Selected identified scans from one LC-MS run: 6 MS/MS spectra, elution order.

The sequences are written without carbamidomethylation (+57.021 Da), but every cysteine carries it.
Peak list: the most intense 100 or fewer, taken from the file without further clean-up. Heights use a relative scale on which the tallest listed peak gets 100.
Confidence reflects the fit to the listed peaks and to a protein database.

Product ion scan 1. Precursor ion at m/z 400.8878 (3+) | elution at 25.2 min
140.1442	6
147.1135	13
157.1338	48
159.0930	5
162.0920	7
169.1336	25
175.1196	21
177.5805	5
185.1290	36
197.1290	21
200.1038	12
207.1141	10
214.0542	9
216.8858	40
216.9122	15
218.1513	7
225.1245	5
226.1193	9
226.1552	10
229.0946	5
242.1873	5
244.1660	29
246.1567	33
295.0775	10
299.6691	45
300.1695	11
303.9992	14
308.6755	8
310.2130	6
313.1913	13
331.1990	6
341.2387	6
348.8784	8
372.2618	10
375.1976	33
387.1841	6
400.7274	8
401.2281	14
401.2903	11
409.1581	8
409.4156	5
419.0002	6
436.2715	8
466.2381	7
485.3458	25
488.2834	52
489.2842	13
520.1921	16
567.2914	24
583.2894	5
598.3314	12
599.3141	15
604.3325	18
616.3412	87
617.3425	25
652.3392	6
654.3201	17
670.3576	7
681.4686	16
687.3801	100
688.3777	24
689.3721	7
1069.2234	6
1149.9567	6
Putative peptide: M(ox)M(ox)PQPVLKPK
Match confidence: very likely
Identified fragments: y1 (147.1135) | y2-H2O (226.1552) | y2 (244.1660) | b2 (295.0775) | y6^2 (341.2387) | y3 (372.2618) | y4 (485.3458) | b4 (520.1921) | y6 (681.4686)

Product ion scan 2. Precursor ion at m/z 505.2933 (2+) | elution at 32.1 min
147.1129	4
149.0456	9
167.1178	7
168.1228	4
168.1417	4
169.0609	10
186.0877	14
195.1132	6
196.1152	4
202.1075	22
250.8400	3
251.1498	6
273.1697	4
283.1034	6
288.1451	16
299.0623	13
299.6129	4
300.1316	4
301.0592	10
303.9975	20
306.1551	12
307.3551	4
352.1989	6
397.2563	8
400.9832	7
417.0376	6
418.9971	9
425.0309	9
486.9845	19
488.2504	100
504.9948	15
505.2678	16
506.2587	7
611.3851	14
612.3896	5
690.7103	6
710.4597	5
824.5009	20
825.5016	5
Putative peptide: GQNVTIHLK
Match confidence: near certain
Identified fragments: y1 (147.1129) | b2-NH3 (169.0609) | b2 (186.0877) | b3-NH3 (283.1034) | b3 (300.1316) | int TIH (352.1989) | y3 (397.2563) | y5 (611.3851) | y5+i (612.3896) | y6 (710.4597) | y7 (824.5009) | y7+i (825.5016)

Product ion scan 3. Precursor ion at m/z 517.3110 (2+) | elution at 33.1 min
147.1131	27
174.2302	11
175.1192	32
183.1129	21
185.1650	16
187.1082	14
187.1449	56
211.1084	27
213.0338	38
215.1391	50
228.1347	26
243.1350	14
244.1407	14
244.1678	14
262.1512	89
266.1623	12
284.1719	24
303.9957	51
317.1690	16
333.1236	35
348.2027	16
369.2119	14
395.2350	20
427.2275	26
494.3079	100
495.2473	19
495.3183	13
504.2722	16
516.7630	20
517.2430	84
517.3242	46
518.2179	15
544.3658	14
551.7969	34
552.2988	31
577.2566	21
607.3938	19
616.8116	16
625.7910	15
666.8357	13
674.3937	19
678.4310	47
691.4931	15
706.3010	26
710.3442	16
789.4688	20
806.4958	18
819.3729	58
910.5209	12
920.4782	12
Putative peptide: LNQAIPLHK
Match confidence: near certain
Identified fragments: y1 (147.1131) | b2-NH3 (211.1084) | b2 (228.1347) | y2-H2O (266.1623) | y2 (284.1719) | int PLH (348.2027) | y7-NH3^2 (395.2350) | b4 (427.2275) | y4 (494.3079) | y5 (607.3938) | y6 (678.4310) | y7-NH3 (789.4688) | y7 (806.4958)

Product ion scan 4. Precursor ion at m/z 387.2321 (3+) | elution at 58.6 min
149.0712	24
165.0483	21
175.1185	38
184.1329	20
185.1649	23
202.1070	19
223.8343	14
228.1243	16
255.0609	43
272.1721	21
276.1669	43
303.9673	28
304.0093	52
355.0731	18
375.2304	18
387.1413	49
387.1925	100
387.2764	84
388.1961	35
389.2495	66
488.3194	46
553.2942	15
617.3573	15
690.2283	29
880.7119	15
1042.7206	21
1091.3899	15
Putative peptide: FKVPAEVLTR
Match confidence: near certain
Identified fragments: y1 (175.1185) | b5^2 (272.1721) | b2 (276.1669) | y3 (389.2495) | y4 (488.3194) | y5 (617.3573)

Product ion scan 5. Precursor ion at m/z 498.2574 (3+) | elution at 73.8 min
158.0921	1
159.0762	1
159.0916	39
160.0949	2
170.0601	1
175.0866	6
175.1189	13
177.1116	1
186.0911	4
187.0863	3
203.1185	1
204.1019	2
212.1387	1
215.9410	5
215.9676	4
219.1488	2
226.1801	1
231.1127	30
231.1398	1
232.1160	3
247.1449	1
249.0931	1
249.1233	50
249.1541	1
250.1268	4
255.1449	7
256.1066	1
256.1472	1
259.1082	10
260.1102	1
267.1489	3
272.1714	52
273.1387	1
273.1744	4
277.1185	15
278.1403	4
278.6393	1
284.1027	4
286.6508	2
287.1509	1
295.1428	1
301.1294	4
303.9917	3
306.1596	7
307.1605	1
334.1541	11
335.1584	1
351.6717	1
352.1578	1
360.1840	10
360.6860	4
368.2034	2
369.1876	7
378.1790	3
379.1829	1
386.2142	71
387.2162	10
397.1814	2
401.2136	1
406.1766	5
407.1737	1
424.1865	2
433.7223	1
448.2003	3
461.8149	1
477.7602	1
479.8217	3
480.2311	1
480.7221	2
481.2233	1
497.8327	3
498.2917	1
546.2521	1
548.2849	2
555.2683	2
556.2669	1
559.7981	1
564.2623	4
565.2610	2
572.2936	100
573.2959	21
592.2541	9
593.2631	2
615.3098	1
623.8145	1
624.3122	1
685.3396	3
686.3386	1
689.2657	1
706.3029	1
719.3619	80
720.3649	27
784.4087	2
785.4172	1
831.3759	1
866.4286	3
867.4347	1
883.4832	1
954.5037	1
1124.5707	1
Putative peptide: VFEYAVVHFPER
Match confidence: very likely
Close rivals: VFEYAVVHFEPR (long shot)
The order of two neighbouring residues is in doubt.
Identified fragments (first sequence): y1-NH3 (158.0921) | y1 (175.1189) | a2 (219.1488) | b2 (247.1449) | y3 (401.2136) | y8^2 (477.7602) | y4 (548.2849) | y10^2 (623.8145) | y10^2+i (624.3122) | y5 (685.3396) | y5+i (686.3386) | y6 (784.4087) | y6+i (785.4172) | y7 (883.4832)
Further peaks fit a co-eluting peptide: EFFWNPR (2+), giving y2 (272.1714) | b2 (277.1185) | y3 (386.2142) | b3 (424.1865) | y4 (572.2936) | y5 (719.3619) | y6 (866.4286)

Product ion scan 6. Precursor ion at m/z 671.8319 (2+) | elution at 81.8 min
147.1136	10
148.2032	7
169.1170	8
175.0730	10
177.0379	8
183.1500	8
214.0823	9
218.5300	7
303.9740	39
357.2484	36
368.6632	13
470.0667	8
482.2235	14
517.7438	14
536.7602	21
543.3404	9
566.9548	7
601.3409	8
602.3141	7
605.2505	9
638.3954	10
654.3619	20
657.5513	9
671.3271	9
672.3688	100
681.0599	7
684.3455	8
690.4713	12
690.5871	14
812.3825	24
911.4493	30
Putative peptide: SSGSLVEELMYK
Match confidence: very likely
Identified fragments: y1 (147.1136) | b2 (175.0730) | b3-H2O (214.0823) | y6 (812.3825) | y7 (911.4493)

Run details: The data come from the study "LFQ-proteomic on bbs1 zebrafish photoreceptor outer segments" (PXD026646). Organism(s): Danio rerio. Experimental condition: material: photoreceptor outer segments (retina); genotype: bbs1 knockout; time: adult, 5 months; extract: sucrose gradient enriched outer segments. Proteins were cut into peptides with trypsin. MS2 spectra: HCD, acquired on Q Exactive HF.